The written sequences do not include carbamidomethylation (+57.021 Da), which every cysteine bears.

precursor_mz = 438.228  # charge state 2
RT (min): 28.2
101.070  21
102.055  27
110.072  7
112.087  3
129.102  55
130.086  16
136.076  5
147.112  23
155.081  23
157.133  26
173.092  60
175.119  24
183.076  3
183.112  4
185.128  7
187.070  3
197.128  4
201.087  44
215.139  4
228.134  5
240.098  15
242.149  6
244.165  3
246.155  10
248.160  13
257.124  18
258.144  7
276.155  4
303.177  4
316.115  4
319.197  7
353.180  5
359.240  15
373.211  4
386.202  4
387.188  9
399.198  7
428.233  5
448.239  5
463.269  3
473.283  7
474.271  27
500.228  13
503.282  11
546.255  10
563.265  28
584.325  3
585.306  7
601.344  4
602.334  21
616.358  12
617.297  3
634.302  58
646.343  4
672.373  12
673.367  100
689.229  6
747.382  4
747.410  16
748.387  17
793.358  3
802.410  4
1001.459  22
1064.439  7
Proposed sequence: GAIADEATK - 99%
Modified residues: none
Calculated monoisotopic mass: 874.4396 Da
Cleavages seen: 7 of 8
From protein: Aconitate hydratase, mitochondrial (mAcon2, Q8T4D6)
Order not fixed by the main ion series: G1-A2
Explained peaks: 634.302 [y6], 129.102 [y1-H2O], 563.265 [y5], 102.055 [Imm-E], 147.112 [y1], 101.070 [a2], 130.086 [y1-NH3], 248.160 [y2], 319.197 [y3], 242.149 [b3], 448.239 [y4], 747.382 [y7]
Probably mixed in: AEAQNLAR (2+), giving 175.119 [y1], 201.087 [b2], 246.155 [y2], 359.240 [y3], 473.283 [y4], 601.344 [y5], 672.373 [y6]

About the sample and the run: The origin of the sample is Drosophila melanogaster. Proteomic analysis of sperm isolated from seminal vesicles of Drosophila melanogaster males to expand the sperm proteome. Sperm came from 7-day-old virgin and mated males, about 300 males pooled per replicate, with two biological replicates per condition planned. Experimental condition: strain: w1118; material: sperm from seminal vesicles; time: 7 days old; medium: cornmeal medium. Proteins were digested with trypsin. Recorded on Q Exactive.